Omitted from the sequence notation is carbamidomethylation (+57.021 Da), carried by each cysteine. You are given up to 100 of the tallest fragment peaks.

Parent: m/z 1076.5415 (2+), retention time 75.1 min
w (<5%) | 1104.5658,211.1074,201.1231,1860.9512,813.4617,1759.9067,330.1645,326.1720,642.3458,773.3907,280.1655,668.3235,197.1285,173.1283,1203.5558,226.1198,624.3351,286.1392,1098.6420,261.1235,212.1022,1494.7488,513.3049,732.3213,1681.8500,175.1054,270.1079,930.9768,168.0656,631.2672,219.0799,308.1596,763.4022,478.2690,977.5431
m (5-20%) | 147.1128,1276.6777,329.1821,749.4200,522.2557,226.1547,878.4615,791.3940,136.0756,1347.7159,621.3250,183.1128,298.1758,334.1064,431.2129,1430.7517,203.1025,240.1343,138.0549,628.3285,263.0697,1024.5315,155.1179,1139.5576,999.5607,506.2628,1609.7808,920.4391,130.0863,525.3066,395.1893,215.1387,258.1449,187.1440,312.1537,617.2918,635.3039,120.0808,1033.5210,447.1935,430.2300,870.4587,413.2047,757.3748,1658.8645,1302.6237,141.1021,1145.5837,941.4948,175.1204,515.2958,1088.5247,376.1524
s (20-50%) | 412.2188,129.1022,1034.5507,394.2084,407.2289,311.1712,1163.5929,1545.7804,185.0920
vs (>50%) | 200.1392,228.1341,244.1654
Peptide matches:
1. NITTIDM[+15.9949]ALEGVEKVDYPK - 0.99
Molecular formula: C94H154N22O33S
Calculated monoisotopic mass: 2151.0769 Da
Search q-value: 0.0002
From protein: Pyruvate ferredoxin/flavodoxin oxidoreductase family protein (TDE_0665, Q73PY0)
Position in protein: 609-627
Taxon: Treponema denticola
Precursor neutral mass: 2151.068 Da
Fragment assignments: 200.1392 (a_2), 228.1341 (b_2), 244.1654 (y_2), 412.2188 (b_4-H2O), 129.1022 (y_1-H2O), 1034.5507 (y_9), 407.2289 (y_3), 311.1712 (b_3-H2O), 1163.5929 (y_10), 1545.7804 (y_14-CH4SO), 185.0920 (internal-TT-H2O), 147.1128 (y_1), 1276.6777 (y_11), 329.1821 (b_3), 749.4200 (y_6), 522.2557 (y_4), 226.1547 (y_2-H2O), 878.4615 (y_7), 136.0756 (immonium Y), 1347.7159 (y_12), 621.3250 (y_5), 334.1064 (internal-DM[+15.9949]A), 431.2129 (internal-TTID), 1430.7517 (y_13-CH4SO), 203.1025 (internal-TT), 240.1343 (internal-EK-H2O), 263.0697 (internal-DM[+15.9949]), 506.2628 (internal-KVDY), 1609.7808 (y_14), 130.0863 (y_1-NH3), 525.3066 (b_5-H2O), 215.1387 (internal-IT), 258.1449 (internal-EK), 187.1440 (internal-IT-CO), 312.1537 (b_3-NH3), 447.1935 (internal-IDM[+15.9949]A), 430.2300 (b_4), 413.2047 (b_4-NH3), 757.3748 (b_14-H2O++), 1658.8645 (y_15-CH4SO), 1145.5837 (y_10-H2O), 376.1524 (internal-IDM[+15.9949]), 211.1074 (b_2-NH3), 1860.9512 (y_17-CH4SO), 1759.9067 (y_16-CH4SO), 330.1645 (internal-TID), 197.1285 (internal-IT-H2O), 286.1392 (internal-EGV), 261.1235 (internal-YP), 1494.7488 (y_13), 219.0799 (internal-M[+15.9949]A)

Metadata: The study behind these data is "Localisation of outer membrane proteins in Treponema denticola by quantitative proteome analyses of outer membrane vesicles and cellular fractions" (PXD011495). This one is from Treponema denticola ATCC 35405. Sample conditions: strain: ATCC 35405. The protease used was trypsin. These spectra were measured on Q Exactive.